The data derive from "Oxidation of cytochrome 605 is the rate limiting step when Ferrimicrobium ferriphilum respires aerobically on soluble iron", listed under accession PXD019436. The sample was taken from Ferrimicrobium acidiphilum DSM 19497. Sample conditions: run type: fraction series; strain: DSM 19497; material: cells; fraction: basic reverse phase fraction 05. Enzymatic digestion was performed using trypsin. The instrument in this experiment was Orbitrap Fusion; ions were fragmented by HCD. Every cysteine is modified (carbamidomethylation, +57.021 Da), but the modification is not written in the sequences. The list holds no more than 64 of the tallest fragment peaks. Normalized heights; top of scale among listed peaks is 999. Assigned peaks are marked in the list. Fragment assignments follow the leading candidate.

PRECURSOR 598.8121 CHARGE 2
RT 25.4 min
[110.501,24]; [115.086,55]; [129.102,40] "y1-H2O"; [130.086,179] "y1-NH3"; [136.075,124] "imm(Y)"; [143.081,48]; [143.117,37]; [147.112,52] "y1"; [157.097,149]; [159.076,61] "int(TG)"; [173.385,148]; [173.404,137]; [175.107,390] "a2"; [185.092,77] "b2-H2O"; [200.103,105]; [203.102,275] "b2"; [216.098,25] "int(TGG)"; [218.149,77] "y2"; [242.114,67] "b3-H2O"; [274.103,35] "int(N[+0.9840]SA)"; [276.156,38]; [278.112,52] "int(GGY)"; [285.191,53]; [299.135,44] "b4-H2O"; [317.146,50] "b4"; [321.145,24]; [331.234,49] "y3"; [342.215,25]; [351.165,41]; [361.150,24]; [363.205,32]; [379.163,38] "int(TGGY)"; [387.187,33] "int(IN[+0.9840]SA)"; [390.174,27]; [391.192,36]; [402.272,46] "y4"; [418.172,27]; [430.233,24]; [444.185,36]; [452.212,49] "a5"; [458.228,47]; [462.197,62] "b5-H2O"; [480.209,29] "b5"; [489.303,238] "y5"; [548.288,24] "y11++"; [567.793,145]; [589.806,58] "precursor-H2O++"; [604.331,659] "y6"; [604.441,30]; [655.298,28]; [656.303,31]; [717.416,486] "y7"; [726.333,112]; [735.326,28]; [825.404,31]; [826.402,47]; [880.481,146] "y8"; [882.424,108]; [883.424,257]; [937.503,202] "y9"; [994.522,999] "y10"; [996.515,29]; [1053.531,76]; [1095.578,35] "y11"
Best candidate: TTGGYIN[+0.9840]SALAK (firm)
Chemical formula: C52H85N13O19
Calculated mass: 1195.6085 Da
Matched intensity: 70%
Bonds covered: 11 of 11
Organism: Ferrimicrobium acidiphilum
Stretches of unproven order: none